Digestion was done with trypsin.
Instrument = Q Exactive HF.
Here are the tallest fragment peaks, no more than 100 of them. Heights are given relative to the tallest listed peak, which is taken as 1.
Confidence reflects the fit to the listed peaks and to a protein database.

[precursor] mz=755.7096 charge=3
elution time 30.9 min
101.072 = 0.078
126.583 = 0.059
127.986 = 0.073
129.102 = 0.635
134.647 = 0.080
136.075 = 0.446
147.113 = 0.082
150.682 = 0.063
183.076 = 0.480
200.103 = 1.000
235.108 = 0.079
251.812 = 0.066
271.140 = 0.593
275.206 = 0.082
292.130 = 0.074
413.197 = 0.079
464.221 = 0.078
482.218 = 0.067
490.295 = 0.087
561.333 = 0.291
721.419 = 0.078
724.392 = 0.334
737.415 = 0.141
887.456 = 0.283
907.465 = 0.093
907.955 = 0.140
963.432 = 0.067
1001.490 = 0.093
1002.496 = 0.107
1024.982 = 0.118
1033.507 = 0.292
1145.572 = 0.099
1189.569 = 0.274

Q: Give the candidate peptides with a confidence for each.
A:
* AQAYQTGKDISTNYYASQKK - 0.99

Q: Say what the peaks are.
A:
| m/z | ion |
|---|---|
| 147.11 | y1 |
| 275.21 | y2 |
| 490.30 | y4 |
| 561.33 | y5 |
| 724.39 | y6 |
| 887.46 | y7 |
| 1001.49 | y8 |
| 1189.57 | y10 |
| 1033.51 | y18 2+ |
| 200.10 | b2 |
| 271.14 | b3 |
| 963.43 | b9 |
| 482.22 | b9 2+ |
| 129.10 | y1-H2O |
| 907.47 | y16-H2O 2+ |
| 907.96 | y16-NH3 2+ |
| 1024.98 | y18-NH3 2+ |
| 183.08 | b2-NH3 |
| 1145.57 | b11-H2O |
| 235.11 | int(AY) |
| 101.07 | imm(Q) |
| 136.08 | imm(Y) |
| 1002.50 | y8 13C |